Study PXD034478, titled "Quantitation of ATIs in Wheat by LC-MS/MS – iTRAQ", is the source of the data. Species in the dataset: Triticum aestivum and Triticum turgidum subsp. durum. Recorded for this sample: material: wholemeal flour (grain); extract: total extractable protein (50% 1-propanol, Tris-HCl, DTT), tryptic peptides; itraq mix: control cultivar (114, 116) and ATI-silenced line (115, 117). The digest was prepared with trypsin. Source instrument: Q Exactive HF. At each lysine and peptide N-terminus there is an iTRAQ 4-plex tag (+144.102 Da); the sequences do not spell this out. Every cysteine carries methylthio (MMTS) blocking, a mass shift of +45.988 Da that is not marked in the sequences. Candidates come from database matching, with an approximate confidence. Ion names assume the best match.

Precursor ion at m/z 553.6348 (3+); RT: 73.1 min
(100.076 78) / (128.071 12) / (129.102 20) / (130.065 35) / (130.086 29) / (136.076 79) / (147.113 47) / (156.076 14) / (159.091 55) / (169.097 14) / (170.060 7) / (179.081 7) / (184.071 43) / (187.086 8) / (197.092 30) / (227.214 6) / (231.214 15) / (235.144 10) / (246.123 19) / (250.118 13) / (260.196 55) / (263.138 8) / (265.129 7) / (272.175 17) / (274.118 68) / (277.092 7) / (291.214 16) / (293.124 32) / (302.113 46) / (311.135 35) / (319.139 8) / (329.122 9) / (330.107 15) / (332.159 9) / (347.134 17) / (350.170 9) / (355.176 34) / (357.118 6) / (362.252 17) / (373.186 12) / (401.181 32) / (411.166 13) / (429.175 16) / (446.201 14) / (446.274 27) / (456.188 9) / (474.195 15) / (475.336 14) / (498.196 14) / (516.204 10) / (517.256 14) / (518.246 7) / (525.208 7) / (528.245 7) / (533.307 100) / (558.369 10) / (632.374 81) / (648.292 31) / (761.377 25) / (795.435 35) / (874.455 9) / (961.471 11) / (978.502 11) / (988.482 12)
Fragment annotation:
| m/z | ion |
|---|---|
| 136.08 | imm. Y |
| 159.09 | imm. W |
| 291.21 | y(1)+ |
| 362.25 | y(2)+ |
| 475.34 | y(3)+ |
| 517.26 | b(3)+ |
| 558.37 | y(4)-CH4SO+ |
| 648.29 | b(4)+ |
| 761.38 | b(5)+ |
| 874.46 | b(6)+ |
Leading candidate: GEWMLLYM(+15.99)LAK [confident]
Elemental formula: C72[13C]6H123N15[15N]2O18S2
Error: +0.6 ppm
Cleavages seen: 7 of 10
Precursor neutral mass: 1657.883 Da
Order not fixed by the main ion series: G1-W3, Y7-M8